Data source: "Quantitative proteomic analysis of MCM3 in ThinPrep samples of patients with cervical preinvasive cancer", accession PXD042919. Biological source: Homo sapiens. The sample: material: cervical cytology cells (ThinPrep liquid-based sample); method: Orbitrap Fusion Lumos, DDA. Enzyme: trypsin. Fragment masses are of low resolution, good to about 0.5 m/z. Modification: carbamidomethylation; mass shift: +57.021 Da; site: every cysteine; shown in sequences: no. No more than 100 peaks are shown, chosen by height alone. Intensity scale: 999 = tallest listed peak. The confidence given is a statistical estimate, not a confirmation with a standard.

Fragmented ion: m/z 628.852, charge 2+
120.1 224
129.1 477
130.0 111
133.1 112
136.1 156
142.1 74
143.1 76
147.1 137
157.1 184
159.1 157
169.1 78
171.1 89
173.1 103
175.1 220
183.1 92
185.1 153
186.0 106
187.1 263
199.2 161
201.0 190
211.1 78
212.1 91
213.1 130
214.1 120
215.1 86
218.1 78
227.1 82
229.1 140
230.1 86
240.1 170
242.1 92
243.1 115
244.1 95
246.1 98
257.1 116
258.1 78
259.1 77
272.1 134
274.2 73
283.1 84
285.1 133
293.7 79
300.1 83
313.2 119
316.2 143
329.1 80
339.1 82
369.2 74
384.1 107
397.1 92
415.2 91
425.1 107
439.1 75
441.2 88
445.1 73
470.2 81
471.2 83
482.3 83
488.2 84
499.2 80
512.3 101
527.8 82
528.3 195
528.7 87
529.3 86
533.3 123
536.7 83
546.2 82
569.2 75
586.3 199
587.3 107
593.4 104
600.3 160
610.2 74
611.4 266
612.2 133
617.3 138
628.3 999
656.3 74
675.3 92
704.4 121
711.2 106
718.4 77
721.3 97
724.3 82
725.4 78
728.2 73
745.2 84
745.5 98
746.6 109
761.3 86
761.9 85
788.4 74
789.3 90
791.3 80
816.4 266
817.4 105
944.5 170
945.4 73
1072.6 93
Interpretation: ALQQAKEELAR
Reliability: 0.99
PTMs: none | Elemental formula: C53H93N17O18 | Share of listed intensity explained: 20% | Bond coverage: 9 of 10 | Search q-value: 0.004 | Neutral mass: 1255.689 Da
Labelled peaks: 175.1 (y1) | 246.1 (y2) | 488.2 (y4) | 617.3 (y5) | 745.5 (y6) | 816.4 (y7) | 944.5 (y8) | 1072.6 (y9) | 536.7 (y9++) | 593.4 (y10++) | 185.1 (b2) | 313.2 (b3) | 441.2 (b4) | 512.3 (b5) | 229.1 (y2-NH3) | 285.1 (a3) | 157.1 (a2 or y1-H2O) | 817.4 (y7 13C) | 945.4 (y8 13C)